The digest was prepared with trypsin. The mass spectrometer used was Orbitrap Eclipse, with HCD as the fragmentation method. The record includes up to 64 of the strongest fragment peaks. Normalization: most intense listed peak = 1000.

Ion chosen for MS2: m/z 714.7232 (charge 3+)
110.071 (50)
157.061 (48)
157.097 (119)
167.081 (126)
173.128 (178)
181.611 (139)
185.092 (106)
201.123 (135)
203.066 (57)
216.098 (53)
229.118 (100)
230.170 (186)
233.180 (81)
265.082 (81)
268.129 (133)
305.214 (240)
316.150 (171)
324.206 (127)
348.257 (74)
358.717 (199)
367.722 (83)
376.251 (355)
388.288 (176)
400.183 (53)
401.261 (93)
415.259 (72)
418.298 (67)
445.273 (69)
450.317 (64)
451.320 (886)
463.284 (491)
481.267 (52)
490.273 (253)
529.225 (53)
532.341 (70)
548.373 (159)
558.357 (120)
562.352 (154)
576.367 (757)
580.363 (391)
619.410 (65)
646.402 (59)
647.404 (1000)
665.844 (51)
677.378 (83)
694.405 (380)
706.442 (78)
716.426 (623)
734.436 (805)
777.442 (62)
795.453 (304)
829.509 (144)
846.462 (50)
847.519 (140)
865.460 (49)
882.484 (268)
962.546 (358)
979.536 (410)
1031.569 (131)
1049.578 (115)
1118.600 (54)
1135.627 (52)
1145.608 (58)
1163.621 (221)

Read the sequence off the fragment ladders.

The neutral mass is 2141.148 Da for the 3+ precursor at m/z 714.7232.

From the C-terminus, the y series, with water plus one proton (19.018) as its origin:
y1 451.320: +432.302 = K(+304.21)
y2 580.363: +129.043 = E
y3 694.405: +114.042 = N
y4 795.453: +101.048 = T
y5 882.484: +87.031 = S
y6 979.536: +97.052 = P
Between the last y ion and the whole peptide (MH+): 1162.62 = an unresolved gap

b ions, from the N-terminus, starting at a proton (1.007):
b1 376.251: +375.244 = A with the terminal +304.21
b2 463.284: +87.033 = S
b3 576.367: +113.083 = L/I
b4 647.404: +71.037 = A
b5 734.436: +87.032 = S
b6 847.519: +113.083 = L/I
b7 962.546: +115.027 = D
b8 1049.578: +87.032 = S
b9 1163.621: +114.043 = N

The peptide that matches is (tmtpro)-ASLASLDSNPSTNEK(tmtpro), with a calculated mass of 2141.146 Da. Telling L from I takes more than these masses.

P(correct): 0.99
Peaks accounted for: y1 (451.320), y2 (580.363), y3 (694.405), y4 (795.453), y5 (882.484), y6 (979.536), y6(2+) (490.273), b1 (376.251), b2 (463.284), b3 (576.367), b4 (647.404), b5 (734.436), b6 (847.519), b7 (962.546), b8 (1049.578), b9 (1163.621), y2-H2O (562.352), y3-NH3 (677.378), y4-H2O (777.442), y5-NH3 (865.460), y6-H2O(2+) (481.267), b2-H2O (445.273), b3-H2O (558.357), b5-H2O (716.426), b6-H2O (829.509), b8-H2O (1031.569), b9-H2O (1145.608), a1 (348.257), a3 (548.373), a4 (619.410), a5 (706.442), a9 (1135.627), int(PS-CO) (157.097), int(PS-H2O) (167.081), int(SL-CO) (173.128), int(PS) (185.092), int(SL) (201.123), int(DS) (203.066), int(TN) (216.098), int(LD) (229.118), int(SLD) (316.150), int(NPST) (400.183), int(PSTNE) (529.225), intact tag (305.214)